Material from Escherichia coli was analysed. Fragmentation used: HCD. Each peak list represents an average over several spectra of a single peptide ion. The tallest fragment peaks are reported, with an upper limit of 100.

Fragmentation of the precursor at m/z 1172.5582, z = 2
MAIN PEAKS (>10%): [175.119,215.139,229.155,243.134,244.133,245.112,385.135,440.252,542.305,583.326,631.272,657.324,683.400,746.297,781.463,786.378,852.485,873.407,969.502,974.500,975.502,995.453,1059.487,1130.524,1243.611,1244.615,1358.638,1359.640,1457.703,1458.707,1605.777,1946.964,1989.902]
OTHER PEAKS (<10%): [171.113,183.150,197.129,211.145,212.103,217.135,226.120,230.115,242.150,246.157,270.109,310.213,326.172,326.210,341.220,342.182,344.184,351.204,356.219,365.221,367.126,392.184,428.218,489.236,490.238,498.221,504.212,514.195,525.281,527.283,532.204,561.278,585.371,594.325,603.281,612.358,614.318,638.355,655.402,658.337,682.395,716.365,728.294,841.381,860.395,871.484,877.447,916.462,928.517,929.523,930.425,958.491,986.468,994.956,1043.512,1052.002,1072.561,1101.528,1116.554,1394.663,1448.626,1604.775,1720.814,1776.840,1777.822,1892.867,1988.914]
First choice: LELPDGDFVDLAWSEDPAQAR
Chance of being right: 99%
Other possibilities: nothing close
PTMs: none
Monoisotopic mass: 2343.1019 Da
Order not shown by the fragments: L1-E2, P4-D5, E15-D16, P17-Q19
Labelled peaks: y1+ at 175.119, a2+ at 215.139, b2+ at 243.134, b2+ 13C at 244.133, y2+ at 246.157, internal-PDG at 270.109, internal-LPD at 326.172, b3+ at 356.219, internal-PDGD at 385.135, y5-NH3+ at 525.281, internal-PDGDF at 532.204, y5+ at 542.305, internal-PDGDFV at 631.272, y7+ at 786.378, y15++ at 860.395, y8+ at 873.407, y18++ at 994.956, y18++ 13C at 995.453, y9+ at 1059.487, y10+ at 1130.524, y11+ at 1243.611, y11+ 13C at 1244.615, y12+ at 1358.638, y12+ 13C at 1359.640, y13+ at 1457.703, y13+ 13C at 1458.707, y14+ at 1604.775, y14+ 13C at 1605.777, y16+ at 1776.840, y16+ 13C at 1777.822, y18+ at 1988.914